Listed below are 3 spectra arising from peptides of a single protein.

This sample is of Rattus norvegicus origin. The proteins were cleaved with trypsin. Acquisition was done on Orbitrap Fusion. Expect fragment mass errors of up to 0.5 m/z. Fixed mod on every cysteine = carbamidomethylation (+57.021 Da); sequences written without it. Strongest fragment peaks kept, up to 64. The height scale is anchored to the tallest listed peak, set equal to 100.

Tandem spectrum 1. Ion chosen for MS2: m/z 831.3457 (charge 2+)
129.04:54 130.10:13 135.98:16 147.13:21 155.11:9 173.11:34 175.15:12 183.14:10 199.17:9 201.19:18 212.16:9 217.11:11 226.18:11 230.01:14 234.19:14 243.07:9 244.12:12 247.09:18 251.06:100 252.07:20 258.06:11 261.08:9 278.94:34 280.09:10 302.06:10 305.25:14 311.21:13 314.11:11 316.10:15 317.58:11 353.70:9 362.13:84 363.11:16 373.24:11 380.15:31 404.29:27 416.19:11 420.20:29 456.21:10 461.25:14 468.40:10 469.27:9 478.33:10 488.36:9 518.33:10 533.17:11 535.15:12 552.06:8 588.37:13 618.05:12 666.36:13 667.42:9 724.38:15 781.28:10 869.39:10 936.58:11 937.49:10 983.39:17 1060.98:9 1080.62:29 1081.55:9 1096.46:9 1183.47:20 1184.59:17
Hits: {"DYTVSLDSDMDDASK": "99%"}
Annotation: 251.06 = a2+; 362.13 = b3-H2O+; 129.04 = y1-H2O+; 278.94 = b2+; 380.15 = b3+; 420.20 = y4+; 147.13 = y1+; 1183.47 = y11+; 1184.59 = y11+ isotope; 983.39 = y9+; 363.11 = b3-H2O+ isotope; 135.98 = immonium Y; 461.25 = b4-H2O+; 305.25 = y3+; 234.19 = y2+; 666.36 = y6+; 535.15 = y5+; 217.11 = y2-NH3+; 781.28 = y7+; 261.08 = b2-H2O+; 1096.46 = y10+

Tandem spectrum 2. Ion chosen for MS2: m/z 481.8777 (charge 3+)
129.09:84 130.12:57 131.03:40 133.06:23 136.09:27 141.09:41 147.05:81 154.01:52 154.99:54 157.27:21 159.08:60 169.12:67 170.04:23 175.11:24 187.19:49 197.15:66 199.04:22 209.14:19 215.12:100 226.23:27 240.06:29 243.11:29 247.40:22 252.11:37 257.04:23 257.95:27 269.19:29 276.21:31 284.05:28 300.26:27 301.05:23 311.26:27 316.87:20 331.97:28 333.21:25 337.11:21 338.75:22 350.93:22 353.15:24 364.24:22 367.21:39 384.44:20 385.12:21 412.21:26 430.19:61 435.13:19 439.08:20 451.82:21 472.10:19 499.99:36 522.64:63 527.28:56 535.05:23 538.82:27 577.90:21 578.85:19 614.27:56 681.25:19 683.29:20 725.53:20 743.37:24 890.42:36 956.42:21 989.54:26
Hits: {"GTLESCDHNPGEK": "99%"}
Annotation: 129.09 = y1-H2O+; 147.05 = y1+; 522.64 = y9++; 430.19 = y4+; 159.08 = b2+; 141.09 = b2-H2O+; 276.21 = y2+; 412.21 = y4-H2O+; 956.42 = y8+; 681.25 = y6+

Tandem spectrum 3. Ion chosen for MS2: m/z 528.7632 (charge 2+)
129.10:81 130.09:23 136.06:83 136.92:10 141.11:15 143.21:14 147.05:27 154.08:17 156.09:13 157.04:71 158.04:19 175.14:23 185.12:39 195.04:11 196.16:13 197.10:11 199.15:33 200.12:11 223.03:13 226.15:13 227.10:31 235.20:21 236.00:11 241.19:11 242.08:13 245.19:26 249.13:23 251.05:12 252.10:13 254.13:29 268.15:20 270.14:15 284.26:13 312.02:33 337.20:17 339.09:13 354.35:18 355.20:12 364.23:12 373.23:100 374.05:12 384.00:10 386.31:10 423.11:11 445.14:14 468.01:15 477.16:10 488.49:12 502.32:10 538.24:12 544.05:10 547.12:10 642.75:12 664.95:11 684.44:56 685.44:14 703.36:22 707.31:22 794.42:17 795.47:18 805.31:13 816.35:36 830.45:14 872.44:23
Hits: {"SPSTPVDPEK": "98%"}
Annotation: 373.23 = y3+ or b4+; 129.10 = y1-H2O+; 157.04 = a2+; 684.44 = y6+; 185.12 = b2+; 254.13 = b3-H2O+; 147.05 = y1+; 872.44 = y8+; 685.44 = y6+ isotope

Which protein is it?
Calmodulin-regulated spectrin-associated protein 2 (Camsap2, D4AEC2).

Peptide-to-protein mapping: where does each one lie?
DYTVSLDSDMDDASK (625-639), SPSTPVDPEK (845-854), GTLESCDHNPGEK (1040-1052).

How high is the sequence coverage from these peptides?
The coverage comes to 38 of 1470 residues, or 3%.